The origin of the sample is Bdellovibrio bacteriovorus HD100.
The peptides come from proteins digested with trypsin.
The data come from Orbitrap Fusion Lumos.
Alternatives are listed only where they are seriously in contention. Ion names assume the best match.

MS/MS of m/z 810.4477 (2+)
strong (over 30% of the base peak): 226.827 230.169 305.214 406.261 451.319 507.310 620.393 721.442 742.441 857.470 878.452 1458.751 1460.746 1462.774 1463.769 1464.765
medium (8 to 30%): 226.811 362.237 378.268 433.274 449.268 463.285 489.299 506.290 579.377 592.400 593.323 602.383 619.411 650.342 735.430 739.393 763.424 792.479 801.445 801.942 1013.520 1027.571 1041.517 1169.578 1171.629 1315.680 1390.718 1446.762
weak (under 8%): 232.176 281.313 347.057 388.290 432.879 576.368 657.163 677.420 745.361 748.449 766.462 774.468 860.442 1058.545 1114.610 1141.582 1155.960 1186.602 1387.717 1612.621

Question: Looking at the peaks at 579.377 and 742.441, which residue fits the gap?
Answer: Here the gap is 163.064, a match for tyrosine (Y) with its residue mass of 163.063.

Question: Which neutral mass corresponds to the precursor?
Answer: Result 1618.881 Da; calc: (m/z − 1.00728) × 2.

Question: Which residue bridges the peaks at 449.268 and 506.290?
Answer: The gap amounts to 57.022; the matching residue is glycine (G) at residue mass 57.021.

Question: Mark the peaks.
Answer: 451.319 -> y1+ +K[TMTpro], 579.377 -> y2+ +Q, 742.441 -> y3+ +Y, 857.470 -> y4+ +D, 1027.571 -> y6+ +GI, 1114.610 -> y7+ +S, 1171.629 -> y8+ +G, 362.237 -> b1+ +[TMTpro]-G, 449.268 -> b2+ +S, 506.290 -> b3+ +G, 593.323 -> b4+ +S, 650.342 -> b5+ +G, 763.424 -> b6+ +I, 878.452 -> b7+ +D, 1041.517 -> b8+ +Y, 1169.578 -> b9+ +Q, 860.442 -> b7-H2O+, 735.430 -> a6+, 1013.520 -> a8+, 1141.582 -> a9+, 801.445 -> p-H2O++, 801.942 -> p-NH3++, 305.214 -> whole tag

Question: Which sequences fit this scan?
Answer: [TMTpro]-GSGSGIDYQK[TMTpro]
Confidence: 99%

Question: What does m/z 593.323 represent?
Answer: You are looking at b4+ at m/z 593.323, which corresponds to the first 4 residues (GSGS), charge 1+.